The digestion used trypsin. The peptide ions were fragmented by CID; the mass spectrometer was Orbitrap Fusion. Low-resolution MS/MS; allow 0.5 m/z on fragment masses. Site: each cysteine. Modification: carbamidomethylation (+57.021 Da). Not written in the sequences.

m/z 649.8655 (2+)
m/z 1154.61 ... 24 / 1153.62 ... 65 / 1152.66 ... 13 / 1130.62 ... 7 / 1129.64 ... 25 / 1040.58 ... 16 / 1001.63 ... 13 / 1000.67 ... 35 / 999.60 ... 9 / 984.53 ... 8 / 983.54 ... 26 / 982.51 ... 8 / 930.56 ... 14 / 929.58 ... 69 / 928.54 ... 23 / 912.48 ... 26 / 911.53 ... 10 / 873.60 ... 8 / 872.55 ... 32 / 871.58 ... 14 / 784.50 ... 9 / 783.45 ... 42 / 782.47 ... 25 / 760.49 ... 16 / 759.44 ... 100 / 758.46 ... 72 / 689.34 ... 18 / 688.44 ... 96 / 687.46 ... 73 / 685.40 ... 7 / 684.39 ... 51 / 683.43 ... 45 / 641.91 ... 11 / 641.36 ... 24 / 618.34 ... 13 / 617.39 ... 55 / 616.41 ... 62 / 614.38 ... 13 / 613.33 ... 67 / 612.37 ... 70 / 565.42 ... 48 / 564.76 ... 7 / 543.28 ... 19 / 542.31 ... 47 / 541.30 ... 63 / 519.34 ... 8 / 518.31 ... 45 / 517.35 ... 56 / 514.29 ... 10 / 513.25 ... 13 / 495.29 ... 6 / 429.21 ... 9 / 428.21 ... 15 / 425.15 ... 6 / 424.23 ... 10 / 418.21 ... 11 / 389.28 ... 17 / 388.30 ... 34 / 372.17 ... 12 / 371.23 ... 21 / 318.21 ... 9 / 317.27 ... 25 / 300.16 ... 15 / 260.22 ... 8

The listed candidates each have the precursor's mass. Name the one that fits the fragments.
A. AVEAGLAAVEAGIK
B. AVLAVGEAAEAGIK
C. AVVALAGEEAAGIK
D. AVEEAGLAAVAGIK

Option A, AVEAGLAAVEAGIK. For the b and y ions, the match counts are 22 for A, 10 for B, 8 for C and 12 for D.

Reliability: 0.99
Assigned peaks:
m/z 260.22: y2
m/z 300.16: b3
m/z 317.27: y3
m/z 371.23: b4
m/z 388.30: y4
m/z 428.21: b5
m/z 513.25: a6
m/z 517.35: y5
m/z 541.30: b6
m/z 564.76: y12++
m/z 612.37: b7
m/z 616.41: y6
m/z 683.43: b8
m/z 687.46: y7
m/z 758.46: y8
m/z 782.47: b9
m/z 871.58: y9
m/z 911.53: b10
m/z 928.54: y10
m/z 982.51: b11
m/z 999.60: y11
m/z 1152.66: b13